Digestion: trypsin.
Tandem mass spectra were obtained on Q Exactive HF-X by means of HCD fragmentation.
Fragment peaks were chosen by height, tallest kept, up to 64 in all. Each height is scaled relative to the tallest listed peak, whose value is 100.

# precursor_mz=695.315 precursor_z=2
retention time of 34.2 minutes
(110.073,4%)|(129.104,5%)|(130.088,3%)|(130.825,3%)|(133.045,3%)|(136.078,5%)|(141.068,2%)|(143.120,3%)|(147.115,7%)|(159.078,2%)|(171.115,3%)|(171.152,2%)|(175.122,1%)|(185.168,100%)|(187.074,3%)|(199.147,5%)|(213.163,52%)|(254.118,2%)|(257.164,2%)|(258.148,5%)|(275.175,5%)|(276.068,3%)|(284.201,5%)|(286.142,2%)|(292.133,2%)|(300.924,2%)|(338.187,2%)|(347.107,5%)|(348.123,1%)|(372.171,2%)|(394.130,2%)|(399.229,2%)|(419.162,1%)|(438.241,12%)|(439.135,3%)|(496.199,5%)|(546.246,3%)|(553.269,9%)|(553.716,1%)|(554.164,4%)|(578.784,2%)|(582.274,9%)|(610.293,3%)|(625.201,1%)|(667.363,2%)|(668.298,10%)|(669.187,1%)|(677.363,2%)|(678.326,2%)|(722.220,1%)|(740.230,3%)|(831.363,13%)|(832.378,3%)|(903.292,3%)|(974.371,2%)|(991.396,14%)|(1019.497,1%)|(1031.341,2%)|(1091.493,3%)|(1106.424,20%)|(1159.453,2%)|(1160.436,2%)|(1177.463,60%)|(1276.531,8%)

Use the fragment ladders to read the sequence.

At charge 2+, a precursor m/z of 695.315 gives a neutral mass of 1388.615 Da.

The y ions, taken from the C-terminus, build up from water plus a proton (19.018):
y1 147.115: +128.097 = K
y2 275.175: +128.060 = Q
y3 438.241: +163.066 = Y
y4 553.269: +115.028 = D
y5 668.298: +115.029 = D
y6 831.363: +163.065 = Y
y7 991.396: +160.033 = C(+57.02)
y8 1106.424: +115.028 = D
y9 1177.463: +71.039 = A
y10 1276.531: +99.068 = V
From: last y ion; to: whole peptide (MH+); difference: 113.09 = L/I

b series, read from the N-terminus, starting from a proton (1.007):
b2 213.163: +212.156 = a gap that may be L/I + V (this step gives no order)
b3 284.201: +71.038 = A
b4 399.229: +115.028 = D

So the match is IVADC[Carbamidomethyl]YDDYQK, and its mass works out to 1388.592 Da. Telling L from I takes more than these masses.

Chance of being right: 99%
Annotated peaks:
185.168 → a2
1177.463 → y9
213.163 → b2
1106.424 → y8
991.396 → y7
831.363 → y6
438.241 → y3
668.298 → y5
553.269 → y4
1276.531 → y10
147.115 → y1
275.175 → y2
284.201 → b3
129.104 → y1-H2O
496.199 → y7^2
347.107 → internal ADC[Carbamidomethyl]
136.078 → Imm-Y
258.148 → y2-NH3
554.164 → internal DC[Carbamidomethyl]YD
171.115 → internal VA
276.068 → internal DC[Carbamidomethyl]
143.120 → internal VA-CO
133.045 → Imm-C(cam)
130.088 → y1-NH3
187.074 → internal AD
439.135 → internal DC[Carbamidomethyl]Y
292.133 → internal YQ
1160.436 → y9-NH3
257.164 → y2-H2O
159.078 → internal AD-CO
399.229 → b4
1159.453 → y9-H2O
974.371 → y7-NH3
286.142 → internal VAD
394.130 → internal YDD
553.716 → y8^2